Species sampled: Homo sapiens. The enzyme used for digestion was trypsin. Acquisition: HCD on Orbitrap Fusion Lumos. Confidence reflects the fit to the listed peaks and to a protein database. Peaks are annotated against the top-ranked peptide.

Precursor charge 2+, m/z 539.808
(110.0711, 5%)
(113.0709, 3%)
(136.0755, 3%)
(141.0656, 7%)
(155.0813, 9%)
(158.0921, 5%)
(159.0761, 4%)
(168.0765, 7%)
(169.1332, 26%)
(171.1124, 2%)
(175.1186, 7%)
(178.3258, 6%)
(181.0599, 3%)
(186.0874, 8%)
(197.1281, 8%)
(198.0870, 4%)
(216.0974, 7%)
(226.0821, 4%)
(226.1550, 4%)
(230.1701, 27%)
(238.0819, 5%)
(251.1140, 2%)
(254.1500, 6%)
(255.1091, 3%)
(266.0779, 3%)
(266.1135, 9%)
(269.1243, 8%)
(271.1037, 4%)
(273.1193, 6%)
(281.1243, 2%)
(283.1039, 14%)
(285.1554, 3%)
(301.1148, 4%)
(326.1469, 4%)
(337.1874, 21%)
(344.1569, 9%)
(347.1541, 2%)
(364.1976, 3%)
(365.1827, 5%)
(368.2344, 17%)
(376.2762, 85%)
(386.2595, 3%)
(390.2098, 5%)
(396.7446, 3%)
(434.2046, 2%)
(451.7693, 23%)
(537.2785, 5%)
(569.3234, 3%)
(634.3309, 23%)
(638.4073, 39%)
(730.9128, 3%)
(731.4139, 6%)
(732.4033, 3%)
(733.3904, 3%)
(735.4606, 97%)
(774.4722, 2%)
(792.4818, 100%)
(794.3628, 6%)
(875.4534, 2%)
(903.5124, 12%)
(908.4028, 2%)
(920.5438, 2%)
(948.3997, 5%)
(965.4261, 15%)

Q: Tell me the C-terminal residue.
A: Lysine (K)

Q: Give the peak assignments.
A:
792.4818  y(5)
735.4606  y(4)
376.2762  y(1)
638.4073  y(3)
230.1701  intact tag
169.1332  int. PV-CO
368.2344  y(4)++
903.5124  y(6)-NH3
155.0813  int. GP
344.1569  b(4)
269.1243  b(3)-H2O
197.1281  int. PV
186.0874  int. QG
141.0656  b(2)-H2O
216.0974  int. SQ
273.1193  int. SQG
254.1500  int. GPV
158.0921  int. QG-CO
198.0870  int. SQ-H2O
159.0761  b(2)
326.1469  b(4)-H2O
396.7446  y(5)++
136.0755  imm Y
255.1091  int. SQG-H2O
920.5438  y(6)

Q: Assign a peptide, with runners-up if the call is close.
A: ASQGPVYK(tmt)
Assignment confidence: 98%

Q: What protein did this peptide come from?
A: Calcium-regulated heat-stable protein 1 (CARHSP1, Q9Y2V2), residues 57 to 64.